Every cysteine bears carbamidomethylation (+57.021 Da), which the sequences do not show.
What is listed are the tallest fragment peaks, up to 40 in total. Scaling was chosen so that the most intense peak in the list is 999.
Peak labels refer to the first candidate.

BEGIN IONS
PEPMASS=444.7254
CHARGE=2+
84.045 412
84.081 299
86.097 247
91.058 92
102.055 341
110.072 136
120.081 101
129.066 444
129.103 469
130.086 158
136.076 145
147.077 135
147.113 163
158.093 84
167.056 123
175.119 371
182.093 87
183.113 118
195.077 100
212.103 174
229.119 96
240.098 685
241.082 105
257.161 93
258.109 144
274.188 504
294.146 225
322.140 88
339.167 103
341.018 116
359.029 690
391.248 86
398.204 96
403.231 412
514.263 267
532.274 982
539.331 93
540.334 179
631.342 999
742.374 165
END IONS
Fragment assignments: 631.342 y5, 240.098 b2-H2O, 84.045 imm(Q-NH3), 403.231 y3, 175.119 y1, 86.097 imm(L/I), 258.109 b2, 241.082 b2-NH3, 158.093 y1-NH3
Leading candidate: (+42.01)-QSN(+0.98)IDLR
Confidence: 0.98
Chemical formula: C36H61N11O15
Calculated monoisotopic mass: 887.4349 Da
Mass error: +1.6 ppm
Matched intensity: 33%
Backbone bonds with an ion: 3 of 6
Neutral mass: 887.436 Da
Order not fixed by the main ion series: Q1-S2, N3-I4, D5-L6

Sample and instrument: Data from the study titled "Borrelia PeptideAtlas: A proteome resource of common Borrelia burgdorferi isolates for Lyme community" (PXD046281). The sample comes from Borreliella burgdorferi.